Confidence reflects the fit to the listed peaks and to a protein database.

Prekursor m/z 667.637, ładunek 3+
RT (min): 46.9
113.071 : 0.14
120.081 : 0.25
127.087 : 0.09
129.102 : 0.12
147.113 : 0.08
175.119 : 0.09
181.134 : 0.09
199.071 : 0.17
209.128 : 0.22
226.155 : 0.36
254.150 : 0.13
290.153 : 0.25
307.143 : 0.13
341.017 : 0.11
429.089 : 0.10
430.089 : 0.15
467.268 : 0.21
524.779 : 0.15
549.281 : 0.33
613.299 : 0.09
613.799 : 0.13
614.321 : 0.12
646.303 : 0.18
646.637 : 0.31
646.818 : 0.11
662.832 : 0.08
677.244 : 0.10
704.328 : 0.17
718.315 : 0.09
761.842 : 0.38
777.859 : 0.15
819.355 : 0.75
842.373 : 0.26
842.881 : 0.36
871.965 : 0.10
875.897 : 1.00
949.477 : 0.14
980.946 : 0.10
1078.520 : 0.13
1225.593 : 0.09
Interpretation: (cam)-M(ox)LEDDVFEDTANKIC(cam)K
Est. probability: 0.70
Measured neutral mass: 1999.889 Da
Ions assigned: [(120.081, "imm(F)"), (129.102, "y1-H2O"), (147.113, "y1"), (254.150, "b2-CH4SO"), (290.153, "a2"), (307.143, "y2"), (613.299, "y10++"), (613.799, "y10++ M+1"), (646.303, "precursor-CH4SO+++"), (646.637, "precursor-CH4SO+++ M+1"), (662.832, "y11++"), (677.244, "b5"), (777.859, "y13++"), (842.373, "y14++"), (842.881, "y14++ M+1"), (949.477, "y8"), (1078.520, "y9"), (1225.593, "y10")]

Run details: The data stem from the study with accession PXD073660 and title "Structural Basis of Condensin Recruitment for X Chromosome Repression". Source species: Caenorhabditis elegans. Sample conditions: treatment: BS3 cross-linking; dose: 0.5 mM BS3; extract: in-gel trypsin digest of cross-linked bands. Proteins were proteolysed with trypsin. Spectra were acquired on Orbitrap Ascend.